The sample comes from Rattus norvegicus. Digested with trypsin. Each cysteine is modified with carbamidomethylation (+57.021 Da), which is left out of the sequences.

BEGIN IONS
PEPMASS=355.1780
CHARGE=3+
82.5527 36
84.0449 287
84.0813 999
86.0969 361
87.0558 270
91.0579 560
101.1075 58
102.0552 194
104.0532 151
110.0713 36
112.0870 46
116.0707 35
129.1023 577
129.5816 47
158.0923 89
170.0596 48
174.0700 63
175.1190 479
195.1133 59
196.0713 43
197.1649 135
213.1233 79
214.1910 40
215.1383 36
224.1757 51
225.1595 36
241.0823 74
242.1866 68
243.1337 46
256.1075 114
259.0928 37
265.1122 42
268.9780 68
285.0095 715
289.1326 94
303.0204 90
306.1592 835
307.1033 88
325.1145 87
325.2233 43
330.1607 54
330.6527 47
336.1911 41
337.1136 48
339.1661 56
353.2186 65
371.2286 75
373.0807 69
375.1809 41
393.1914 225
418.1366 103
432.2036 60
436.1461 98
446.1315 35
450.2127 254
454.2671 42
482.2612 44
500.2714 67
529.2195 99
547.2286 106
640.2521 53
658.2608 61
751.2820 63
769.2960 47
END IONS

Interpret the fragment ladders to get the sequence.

The precursor is at m/z 355.1780, its charge is 3+, and its neutral mass is 1062.512 Da.

y series, reading in from the C-terminus, initial value water plus a proton (19.018):
y1 175.1190: +156.1012 = R
y2 306.1592: +131.0402 = M
y3 393.1914: +87.0322 = S
y4 450.2127: +57.0213 = G
How far from the last y ion to MH+? 613.31 = residues not identified by this step

b series, N-terminal residue first, counted from a proton (1.007):
b2 242.1866: +241.1793 = a gap consistent with K + L/I
b3 371.2286: +129.0420 = E
b4 500.2714: +129.0428 = E

Across the two ladders, b 500.2714 to the complement of y 450.2127: 114.04 = N

Together the steps give [241.1793 Da]EENGSMR, with each open stretch written as its mass.

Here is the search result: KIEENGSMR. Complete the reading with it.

The gap of 241.1793 is KI, calculated 241.179.
The whole peptide comes to 1062.513 Da, against 1062.512 measured.

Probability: 99%
Assigned peaks:
* 84.0449 = imm E-H2O
* 84.0813 = imm K-NH3
* 86.0969 = imm L/I
* 87.0558 = imm N
* 101.1075 = a1
* 102.0552 = imm E
* 104.0532 = imm M
* 112.0870 = imm R-NH3
* 158.0923 = y1-NH3
* 175.1190 = y1
* 214.1910 = a2
* 224.1757 = b2-H2O
* 225.1595 = b2-NH3
* 242.1866 = b2
* 289.1326 = y2-NH3
* 306.1592 = y2
* 353.2186 = b3-H2O
* 371.2286 = b3
* 375.1809 = y3-H2O
* 393.1914 = y3
* 432.2036 = y4-H2O
* 450.2127 = y4
* 482.2612 = b4-H2O
* 500.2714 = b4
* 547.2286 = y5-NH3